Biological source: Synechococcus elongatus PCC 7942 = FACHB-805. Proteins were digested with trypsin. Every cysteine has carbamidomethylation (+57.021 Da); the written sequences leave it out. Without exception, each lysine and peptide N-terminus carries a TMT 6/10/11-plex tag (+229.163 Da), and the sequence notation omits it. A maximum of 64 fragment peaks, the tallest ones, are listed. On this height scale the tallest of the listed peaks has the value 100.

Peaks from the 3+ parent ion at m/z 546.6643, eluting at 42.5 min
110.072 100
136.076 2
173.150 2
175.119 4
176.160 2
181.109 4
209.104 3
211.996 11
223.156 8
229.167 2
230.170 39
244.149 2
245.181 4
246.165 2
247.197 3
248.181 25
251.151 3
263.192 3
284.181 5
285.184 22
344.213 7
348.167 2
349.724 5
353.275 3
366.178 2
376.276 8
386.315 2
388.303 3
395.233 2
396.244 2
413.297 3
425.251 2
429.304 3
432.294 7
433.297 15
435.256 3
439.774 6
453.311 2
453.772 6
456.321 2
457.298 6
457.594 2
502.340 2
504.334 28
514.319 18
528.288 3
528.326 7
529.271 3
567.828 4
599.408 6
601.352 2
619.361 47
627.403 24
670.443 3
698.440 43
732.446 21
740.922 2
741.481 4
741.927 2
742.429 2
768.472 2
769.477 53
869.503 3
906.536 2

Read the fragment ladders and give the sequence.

For the precursor at m/z 546.6643 in charge state 3+, the neutral mass is 1636.971 Da.

y series from the C-terminal end, starting value H2O + H+ (19.018):
y1 376.276: +357.258 = K(+229.16)
y2 433.297: +57.021 = G
y3 504.334: +71.037 = A
y4 619.361: +115.027 = D
y5 732.446: +113.085 = L/I
y6 869.503: +137.057 = H
Spacing between the final y ion and MH+: 768.48 = a gap, left open

The b series is read from the N-terminus and starts from a proton (1.007):
b1 344.213: +343.206 = N with the terminal +229.16
b2 457.298: +113.085 = L/I
b3 514.319: +57.021 = G
b4 627.403: +113.084 = L/I
b5 698.440: +71.037 = A
b6 769.477: +71.037 = A
b7 906.536: +137.059 = H

The matching sequence is NIGIAAHIDAGK, which has a calculated mass of 1636.967 Da. The masses do not tell L from I, so that choice is not read from the ladders.

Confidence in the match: 0.99
Fragment matches:
y1	376.28
y2	433.30
y3	504.33
y4	619.36
y5	732.45
y6	869.50
y6²⁺	435.26
b1	344.21
b2	457.30
b3	514.32
b4	627.40
b5	698.44
b6	769.48
b7	906.54
b7²⁺	453.77
b9²⁺	567.83
y4-H2O	601.35
a2	429.30
a4	599.41
a5	670.44
a6	741.48
internal AH-CO	181.11
internal AH	209.10
internal HI-CO	223.16
internal HI	251.15
internal HID	366.18
immonium H	110.07
whole tag	230.17